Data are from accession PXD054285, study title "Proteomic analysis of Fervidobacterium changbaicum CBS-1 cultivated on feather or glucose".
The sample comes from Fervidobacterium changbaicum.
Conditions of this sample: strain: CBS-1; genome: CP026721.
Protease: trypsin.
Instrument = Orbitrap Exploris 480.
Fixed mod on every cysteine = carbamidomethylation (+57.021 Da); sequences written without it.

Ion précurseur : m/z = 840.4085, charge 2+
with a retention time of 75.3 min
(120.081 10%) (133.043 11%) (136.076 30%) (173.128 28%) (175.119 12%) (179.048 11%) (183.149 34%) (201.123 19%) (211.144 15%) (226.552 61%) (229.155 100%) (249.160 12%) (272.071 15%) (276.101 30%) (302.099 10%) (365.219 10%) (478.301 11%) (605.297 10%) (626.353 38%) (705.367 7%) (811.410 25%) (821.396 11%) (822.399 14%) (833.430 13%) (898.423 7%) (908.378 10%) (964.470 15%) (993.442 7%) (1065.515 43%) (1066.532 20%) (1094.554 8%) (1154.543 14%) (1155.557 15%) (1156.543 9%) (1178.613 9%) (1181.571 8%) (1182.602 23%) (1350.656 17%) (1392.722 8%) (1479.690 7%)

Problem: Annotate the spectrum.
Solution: 175.12 -> y1, 705.37 -> y6, 833.43 -> y7, 964.47 -> y8, 1065.52 -> y9, 1350.66 -> y12, 1479.69 -> y13, 201.12 -> b2, 173.13 -> a2, 302.10 -> internal EGD

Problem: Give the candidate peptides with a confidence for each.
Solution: {"SLEGDITMQNAMTLR": "confident"}

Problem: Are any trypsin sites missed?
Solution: The peptide contains none.

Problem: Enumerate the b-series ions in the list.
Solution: b2.